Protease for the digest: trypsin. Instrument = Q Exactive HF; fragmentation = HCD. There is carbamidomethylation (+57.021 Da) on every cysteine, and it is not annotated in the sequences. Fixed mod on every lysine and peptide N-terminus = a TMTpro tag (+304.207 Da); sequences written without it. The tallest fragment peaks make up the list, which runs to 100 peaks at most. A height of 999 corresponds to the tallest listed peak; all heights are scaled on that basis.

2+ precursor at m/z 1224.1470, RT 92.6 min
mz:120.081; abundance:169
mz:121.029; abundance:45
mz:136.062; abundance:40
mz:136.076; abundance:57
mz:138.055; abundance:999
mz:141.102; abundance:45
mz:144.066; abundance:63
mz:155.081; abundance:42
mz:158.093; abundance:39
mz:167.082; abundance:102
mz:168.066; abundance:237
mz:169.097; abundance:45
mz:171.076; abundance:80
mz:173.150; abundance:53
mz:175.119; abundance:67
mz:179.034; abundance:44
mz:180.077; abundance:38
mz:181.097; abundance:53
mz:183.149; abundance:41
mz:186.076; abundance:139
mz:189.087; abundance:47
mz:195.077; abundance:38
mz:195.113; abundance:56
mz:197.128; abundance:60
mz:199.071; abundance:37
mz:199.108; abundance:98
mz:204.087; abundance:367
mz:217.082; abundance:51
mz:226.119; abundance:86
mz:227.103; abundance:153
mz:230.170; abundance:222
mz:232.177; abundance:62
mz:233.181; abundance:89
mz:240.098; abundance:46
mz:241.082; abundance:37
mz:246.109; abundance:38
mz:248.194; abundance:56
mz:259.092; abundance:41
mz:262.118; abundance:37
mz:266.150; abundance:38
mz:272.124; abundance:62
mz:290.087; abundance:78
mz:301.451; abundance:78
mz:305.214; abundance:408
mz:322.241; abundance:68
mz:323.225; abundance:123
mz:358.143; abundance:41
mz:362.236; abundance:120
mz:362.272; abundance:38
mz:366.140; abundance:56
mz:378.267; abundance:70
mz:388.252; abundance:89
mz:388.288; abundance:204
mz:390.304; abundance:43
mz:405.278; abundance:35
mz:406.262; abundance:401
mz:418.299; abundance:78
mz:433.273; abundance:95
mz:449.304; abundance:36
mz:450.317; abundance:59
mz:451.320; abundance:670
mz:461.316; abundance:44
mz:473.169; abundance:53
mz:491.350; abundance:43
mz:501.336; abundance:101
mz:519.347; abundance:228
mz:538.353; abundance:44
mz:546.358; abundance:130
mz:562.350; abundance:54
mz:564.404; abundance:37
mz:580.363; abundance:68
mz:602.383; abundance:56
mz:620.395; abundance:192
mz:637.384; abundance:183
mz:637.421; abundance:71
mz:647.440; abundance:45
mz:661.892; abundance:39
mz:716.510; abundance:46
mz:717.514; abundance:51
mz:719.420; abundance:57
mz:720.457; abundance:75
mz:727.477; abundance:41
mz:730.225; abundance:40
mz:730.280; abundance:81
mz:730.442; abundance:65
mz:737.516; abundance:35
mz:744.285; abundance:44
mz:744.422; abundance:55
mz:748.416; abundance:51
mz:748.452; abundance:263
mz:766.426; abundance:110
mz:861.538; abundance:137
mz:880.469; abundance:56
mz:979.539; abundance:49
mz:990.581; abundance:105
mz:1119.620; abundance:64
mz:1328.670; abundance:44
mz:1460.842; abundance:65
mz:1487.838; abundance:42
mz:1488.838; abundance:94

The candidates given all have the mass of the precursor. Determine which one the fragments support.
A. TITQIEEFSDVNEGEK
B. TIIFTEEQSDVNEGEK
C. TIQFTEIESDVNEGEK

Choose A, TITQIEEFSDVNEGEK. How many b and y ions match? 14 for A, 8 for B and 8 for C.

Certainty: 0.99
Matched peaks:
- 120.08: immonium F
- 305.21: whole tag
- 378.27: a1
- 406.26: b1
- 451.32: y1
- 491.35: a2
- 501.34: b2-H2O
- 519.35: b2
- 562.35: y2-H2O
- 580.36: y2
- 602.38: b3-H2O
- 620.40: b3
- 637.38: y3
- 720.46: a4
- 730.44: b4-H2O
- 748.42: y4-H2O
- 748.45: b4
- 766.43: y4
- 861.54: b5
- 880.47: y5
- 979.54: y6
- 990.58: b6
- 1119.62: b7
- 1328.67: y9